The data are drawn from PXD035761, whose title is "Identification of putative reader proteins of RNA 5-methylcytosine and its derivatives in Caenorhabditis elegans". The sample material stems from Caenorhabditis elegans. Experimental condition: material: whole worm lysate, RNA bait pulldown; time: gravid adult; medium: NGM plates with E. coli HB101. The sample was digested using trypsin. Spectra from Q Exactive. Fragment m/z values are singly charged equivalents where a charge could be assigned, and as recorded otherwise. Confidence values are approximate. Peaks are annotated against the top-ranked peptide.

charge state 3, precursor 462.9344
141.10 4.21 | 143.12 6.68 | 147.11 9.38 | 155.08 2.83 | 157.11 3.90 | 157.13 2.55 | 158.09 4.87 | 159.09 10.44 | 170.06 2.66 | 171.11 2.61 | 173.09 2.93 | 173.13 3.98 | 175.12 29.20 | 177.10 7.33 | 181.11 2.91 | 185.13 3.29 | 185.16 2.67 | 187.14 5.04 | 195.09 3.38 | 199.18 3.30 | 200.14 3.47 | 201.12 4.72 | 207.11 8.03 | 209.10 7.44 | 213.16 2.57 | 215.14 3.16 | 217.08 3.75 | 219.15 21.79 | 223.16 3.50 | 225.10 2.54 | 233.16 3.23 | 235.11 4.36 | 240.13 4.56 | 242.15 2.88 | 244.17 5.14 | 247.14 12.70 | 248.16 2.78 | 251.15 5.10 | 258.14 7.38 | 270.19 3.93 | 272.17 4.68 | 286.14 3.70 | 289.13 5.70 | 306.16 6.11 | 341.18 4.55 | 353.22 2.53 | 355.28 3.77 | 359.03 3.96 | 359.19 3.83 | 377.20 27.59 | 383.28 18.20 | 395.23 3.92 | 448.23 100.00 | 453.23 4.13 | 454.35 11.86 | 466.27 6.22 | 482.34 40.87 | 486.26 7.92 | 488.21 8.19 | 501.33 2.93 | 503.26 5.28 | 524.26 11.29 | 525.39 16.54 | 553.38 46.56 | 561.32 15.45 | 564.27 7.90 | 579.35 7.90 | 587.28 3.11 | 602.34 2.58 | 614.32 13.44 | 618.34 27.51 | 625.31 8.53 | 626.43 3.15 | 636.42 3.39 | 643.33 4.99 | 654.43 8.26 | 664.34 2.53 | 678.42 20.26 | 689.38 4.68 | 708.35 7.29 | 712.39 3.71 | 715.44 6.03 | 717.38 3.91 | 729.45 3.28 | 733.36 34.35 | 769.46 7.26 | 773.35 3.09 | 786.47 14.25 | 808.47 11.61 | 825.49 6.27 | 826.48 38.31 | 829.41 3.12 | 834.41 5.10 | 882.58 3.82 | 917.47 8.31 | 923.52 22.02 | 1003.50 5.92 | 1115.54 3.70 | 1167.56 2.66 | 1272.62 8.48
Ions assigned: [(147.11, "y1"), (834.41, "y8"), (453.23, "y9^2+"), (270.19, "b2"), (383.28, "b3"), (482.34, "b4"), (553.38, "b5"), (233.16, "b4-17^2+"), (355.28, "a3"), (454.35, "a4"), (525.39, "a5")]
Proposed sequence: RILVANNGLAAM(ox)K
Estimated probability: 0.90
Molecular formula: C59H107N19O17S
Calculated mass: 1385.7813 Da
Precursor error: +0.0 ppm
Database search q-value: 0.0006
Protein's organism: Caenorhabditis elegans
Measured neutral mass: 1385.781 Da
Residues whose order the peaks leave open: R1-I2, N6-M12